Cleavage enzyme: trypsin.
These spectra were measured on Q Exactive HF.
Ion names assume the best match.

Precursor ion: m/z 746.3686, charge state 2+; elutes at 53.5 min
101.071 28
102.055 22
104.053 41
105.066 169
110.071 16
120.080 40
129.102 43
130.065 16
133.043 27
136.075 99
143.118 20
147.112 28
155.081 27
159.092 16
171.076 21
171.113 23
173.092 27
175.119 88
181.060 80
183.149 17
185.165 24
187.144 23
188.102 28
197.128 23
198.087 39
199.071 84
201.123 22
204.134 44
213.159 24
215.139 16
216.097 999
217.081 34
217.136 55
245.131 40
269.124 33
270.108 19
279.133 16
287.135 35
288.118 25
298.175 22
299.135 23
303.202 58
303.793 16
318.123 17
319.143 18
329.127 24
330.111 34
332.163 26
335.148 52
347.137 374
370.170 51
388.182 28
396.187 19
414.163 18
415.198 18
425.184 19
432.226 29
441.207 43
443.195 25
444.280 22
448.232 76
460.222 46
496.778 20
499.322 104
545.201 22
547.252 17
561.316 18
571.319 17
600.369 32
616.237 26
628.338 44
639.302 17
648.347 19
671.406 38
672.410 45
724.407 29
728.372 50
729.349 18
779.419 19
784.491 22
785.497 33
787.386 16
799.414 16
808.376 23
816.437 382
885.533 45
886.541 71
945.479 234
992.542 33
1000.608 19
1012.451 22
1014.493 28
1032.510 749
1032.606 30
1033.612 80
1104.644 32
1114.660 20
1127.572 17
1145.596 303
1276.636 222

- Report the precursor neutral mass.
  1490.723 Da, found by subtracting 1.00728 from the m/z and multiplying the difference by 2.

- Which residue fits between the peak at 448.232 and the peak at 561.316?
  Spacing 113.084 -> leucine or isoleucine (L/I), residue mass 113.084.

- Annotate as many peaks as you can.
  175.119 y1 +R, 335.148 y2 +C[+57.0215], 448.232 y3 +L, 561.316 y4 +I, 648.347 y5 +S, 816.437 y7 +AP, 945.479 y8 +E, 1032.510 y9 +S, 1145.596 y10 +L, 1276.636 y11 +M, 216.097 b2 +SQ, 347.137 b3 +M, 460.222 b4 +L, 547.252 b5 +S, 318.123 y2-NH3, 728.372 y6-NH3, 799.414 y7-NH3, 1014.493 y9-H2O, 198.087 b2-H2O, 199.071 b2-NH3, 329.127 b3-H2O, 330.111 b3-NH3, 443.195 b4-NH3, 188.102 a2, 319.143 a3, 432.226 a4, 201.123 internal LS, 217.081 internal SE, 217.136 internal ML-CO, 245.131 internal ML, 270.108 internal SEA-H2O, 288.118 internal SEA, 298.175 internal PSI, 332.163 internal MLS, 101.071 imm Q, 102.055 imm E, 104.053 imm M, 133.043 imm C(cam)

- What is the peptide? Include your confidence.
  1) SQMLSEAPSILC[+57.0215]R, probability 0.99
Apparently also in the isolation window: ATNTAFTLATPVVGK, 2+, precursor 745.91. Ions: 147.112 y1, 173.092 b2, 204.134 y2, 287.135 b3, 303.202 y3, 388.182 b4, 499.322 y5, 600.369 y6, 671.406 y7, 784.491 y8, 885.533 y9, 1032.606 y10